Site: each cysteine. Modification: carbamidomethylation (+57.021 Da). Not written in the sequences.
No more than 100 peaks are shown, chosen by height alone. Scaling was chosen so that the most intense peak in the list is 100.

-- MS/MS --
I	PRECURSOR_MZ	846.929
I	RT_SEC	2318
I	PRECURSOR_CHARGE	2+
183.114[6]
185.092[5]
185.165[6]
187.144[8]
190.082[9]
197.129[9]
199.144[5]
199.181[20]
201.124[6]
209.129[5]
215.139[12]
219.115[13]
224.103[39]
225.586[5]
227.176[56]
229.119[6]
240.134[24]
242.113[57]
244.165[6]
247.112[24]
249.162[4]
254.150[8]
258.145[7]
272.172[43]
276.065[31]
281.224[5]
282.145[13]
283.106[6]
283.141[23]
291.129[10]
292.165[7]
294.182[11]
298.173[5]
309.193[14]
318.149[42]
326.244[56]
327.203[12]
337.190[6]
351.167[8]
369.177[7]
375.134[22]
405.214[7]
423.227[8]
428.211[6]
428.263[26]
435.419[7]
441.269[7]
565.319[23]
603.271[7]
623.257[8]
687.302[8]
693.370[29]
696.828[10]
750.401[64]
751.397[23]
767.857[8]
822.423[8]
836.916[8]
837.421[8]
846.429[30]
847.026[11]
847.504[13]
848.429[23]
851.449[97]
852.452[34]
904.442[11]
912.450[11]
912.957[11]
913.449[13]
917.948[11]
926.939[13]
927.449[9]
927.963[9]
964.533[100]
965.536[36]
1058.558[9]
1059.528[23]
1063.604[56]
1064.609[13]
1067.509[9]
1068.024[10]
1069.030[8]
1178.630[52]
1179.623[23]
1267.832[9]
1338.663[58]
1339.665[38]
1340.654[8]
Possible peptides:
  GPSICDVLTGGAHGVPR, almost certain, 99%
Molecular formula: C71H117N23O23S; Theoretical neutral mass: 1691.8413 Da; Matched intensity: 51%; Cleavages seen: 10 of 16; Order not shown by the fragments: G1-S3, G10-A12, G14-V15, P16-R17
Peak identities: int SI-H2O (183.114) | int PS (185.092) | int LT-CO (187.144) | int VP (197.129) | int SI (201.124) | int LT (215.139) | b3-H2O (224.103) | b3 (242.113) | int GVP (254.150) | y2 (272.172) | int CD (276.065) | b4-H2O (337.190) | int CDV (375.134) | y4 (428.263) | y5 (565.319) | y8 (750.401) | y9 (851.449) | y9 13C (852.452) | y10 (964.533) | y10 13C (965.536) | y11 (1063.604) | y11 13C (1064.609) | y12 (1178.630) | y13 (1338.663) | y13 13C (1339.665)

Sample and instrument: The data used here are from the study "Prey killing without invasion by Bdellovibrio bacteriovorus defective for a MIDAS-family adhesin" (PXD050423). The sample: organism: Escherichia coli prey with Bdellovibrio bacteriovorus predator; strain: B. bacteriovorus HD100 Δbd0875 on E. coli S17-1; material: empty bdelloplasts enriched by Percoll gradient; genotype: predator deletion of bd0875 (MIDAS adhesin). The digest was prepared with trypsin. The peptide ions were fragmented by HCD; the mass spectrometer was Q Exactive.